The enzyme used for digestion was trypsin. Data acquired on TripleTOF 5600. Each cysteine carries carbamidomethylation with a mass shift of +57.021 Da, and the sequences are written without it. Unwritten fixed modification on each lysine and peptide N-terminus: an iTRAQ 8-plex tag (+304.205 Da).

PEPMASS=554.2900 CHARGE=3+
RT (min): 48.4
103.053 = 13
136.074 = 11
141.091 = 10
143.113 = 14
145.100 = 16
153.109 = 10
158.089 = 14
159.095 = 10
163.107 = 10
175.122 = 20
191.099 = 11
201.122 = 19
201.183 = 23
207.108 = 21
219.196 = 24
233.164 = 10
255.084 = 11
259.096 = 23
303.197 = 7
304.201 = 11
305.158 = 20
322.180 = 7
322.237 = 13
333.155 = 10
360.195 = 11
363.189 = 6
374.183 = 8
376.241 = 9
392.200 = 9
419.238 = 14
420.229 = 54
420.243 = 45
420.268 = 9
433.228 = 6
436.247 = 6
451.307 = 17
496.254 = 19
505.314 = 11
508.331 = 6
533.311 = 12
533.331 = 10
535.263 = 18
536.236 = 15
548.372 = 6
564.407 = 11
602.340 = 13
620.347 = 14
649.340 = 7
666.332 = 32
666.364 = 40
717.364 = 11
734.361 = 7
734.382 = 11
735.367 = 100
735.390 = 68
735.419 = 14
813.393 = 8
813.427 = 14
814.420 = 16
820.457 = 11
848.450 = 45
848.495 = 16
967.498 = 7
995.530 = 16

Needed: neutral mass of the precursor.
Subtract 1.00728 from the m/z and multiply the result by 3: 1659.848 Da.

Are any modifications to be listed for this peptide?
No modifications to list.

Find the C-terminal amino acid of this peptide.
That is arginine (R).

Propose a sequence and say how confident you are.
{"DLSDLFLGSSFR": "confident"}

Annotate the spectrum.
158.089 (y1-NH3), 175.122 (y1), 305.158 (y2-NH3), 322.180 (y2), 392.200 (y3-NH3), 420.243 (b1), 496.254 (y4), 505.314 (a2), 533.331 (b2), 535.263 (y5-H2O), 536.236 (y5-NH3), 602.340 (b3-H2O), 620.347 (b3), 649.340 (y6-NH3), 666.364 (y6), 717.364 (b4-H2O), 735.390 (b4), 813.427 (y7), 848.450 (b5), 995.530 (b6)

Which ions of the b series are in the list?
b1, b2, b3, b4, b5 and b6.

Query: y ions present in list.
y1, y2, y4, y6 and y7.